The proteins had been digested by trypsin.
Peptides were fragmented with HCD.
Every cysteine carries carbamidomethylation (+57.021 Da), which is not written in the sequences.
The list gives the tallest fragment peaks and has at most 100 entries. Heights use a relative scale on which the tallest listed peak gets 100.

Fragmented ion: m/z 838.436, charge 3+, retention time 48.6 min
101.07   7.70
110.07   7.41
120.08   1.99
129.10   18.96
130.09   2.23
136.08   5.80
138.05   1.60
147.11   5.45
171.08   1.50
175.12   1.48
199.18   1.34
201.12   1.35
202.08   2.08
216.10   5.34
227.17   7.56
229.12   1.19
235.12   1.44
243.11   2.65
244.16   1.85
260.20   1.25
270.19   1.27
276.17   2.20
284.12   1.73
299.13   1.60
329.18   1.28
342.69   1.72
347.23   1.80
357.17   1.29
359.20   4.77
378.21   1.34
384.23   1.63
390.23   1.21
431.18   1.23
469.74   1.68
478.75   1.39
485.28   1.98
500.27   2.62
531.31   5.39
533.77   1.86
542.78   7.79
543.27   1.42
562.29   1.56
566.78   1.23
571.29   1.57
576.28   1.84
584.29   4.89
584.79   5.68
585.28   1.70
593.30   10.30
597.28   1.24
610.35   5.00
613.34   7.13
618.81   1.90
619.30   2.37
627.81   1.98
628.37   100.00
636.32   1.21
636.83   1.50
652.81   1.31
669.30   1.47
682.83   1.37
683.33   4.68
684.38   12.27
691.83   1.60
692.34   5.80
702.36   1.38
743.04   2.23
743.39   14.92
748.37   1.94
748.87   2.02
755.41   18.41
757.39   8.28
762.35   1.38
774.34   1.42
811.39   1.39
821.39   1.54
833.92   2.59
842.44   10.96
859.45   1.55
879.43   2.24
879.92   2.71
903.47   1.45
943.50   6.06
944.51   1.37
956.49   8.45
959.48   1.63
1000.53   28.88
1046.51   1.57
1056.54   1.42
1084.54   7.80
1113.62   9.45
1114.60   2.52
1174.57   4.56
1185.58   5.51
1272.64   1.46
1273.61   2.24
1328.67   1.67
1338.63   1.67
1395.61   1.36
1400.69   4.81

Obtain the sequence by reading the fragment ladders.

The neutral mass is 2512.286 Da for the 3+ precursor at m/z 838.436.

y series, read from the C-terminus, beginning at water plus a proton (19.018):
y1 147.11: +128.09 = K
y2 260.20: +113.09 = L/I
y3 347.23: +87.03 = S
y5 531.31: +184.08 = possibly P + S
y6 628.37: +97.06 = P
y7 743.39: +115.02 = D
y9 943.50: +200.11 = possibly L/I + S, or T + V
y10 1000.53: +57.03 = G
y11 1113.62: +113.09 = L/I
Subtracting the last y ion from MH+: 1399.67 = a gap, not read here

b fragments, read from the N-terminus, starting with one proton (1.007):
b2 270.19: +269.18 = possibly L/I + R
b3 384.23: +114.04 = N
b4 485.28: +101.05 = T
b5 613.34: +128.06 = Q
b6 684.38: +71.04 = A
b7 755.41: +71.03 = A
b8 842.44: +87.03 = S
b9 956.49: +114.05 = N
b10 1084.54: +128.05 = Q
b11 1185.58: +101.04 = T
b13 1400.69: +215.11 = possibly K + S, or N + T, or Q + S

The steps fix (269.18 Da)NTQAASNQT(215.11 Da)LG(200.11 Da)DP(184.08 Da)SLK, where a mass stands for residues that they leave open. L stands for leucine or isoleucine, which have the same mass.

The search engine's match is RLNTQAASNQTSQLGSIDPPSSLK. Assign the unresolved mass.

RL accounts for the 269.18 gap (calc. 269.185).
SQ accounts for the 215.11 gap (calc. 215.091).
SI accounts for the 200.11 gap (calc. 200.116).
PS accounts for the 184.08 gap (calc. 184.085).
Total: 2512.288 Da calculated, 2512.286 Da from the precursor.

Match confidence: 99%
Peaks accounted for:
y6 628.37
y10 1000.53
y1-18 129.10
b7 755.41
y7 743.39
b6 684.38
b8 842.44
b11^2+ 593.30
y11 1113.62
b9 956.49
b14^2+ 757.39
b10 1084.54
b10^2+ 542.78
immonium Q 101.07
b5 613.34
y9 943.50
b13-17^2+ 692.34
b11-17^2+ 584.79
b11 1185.58
y1 147.11
y5 531.31
int. NT 216.10
y6-18 610.35
b11-18^2+ 584.29
b13 1400.69
int. NQ 243.11
y1-17 130.09
int. SN 202.08
b14-17^2+ 748.87
b12-18^2+ 627.81
b4 485.28
b14-18^2+ 748.37
b10-18^2+ 533.77
y3 347.23
b6^2+ 342.69
b9-18^2+ 469.74
b3 384.23
b13-18^2+ 691.83
b12^2+ 636.83
b12 1272.64
y21-18^2+ 1056.54
b9^2+ 478.75
int. SI 201.12
b7^2+ 378.21
int. LNT 329.18
b2 270.19
y2 260.20
int. SNQT 431.18
int. ID 229.12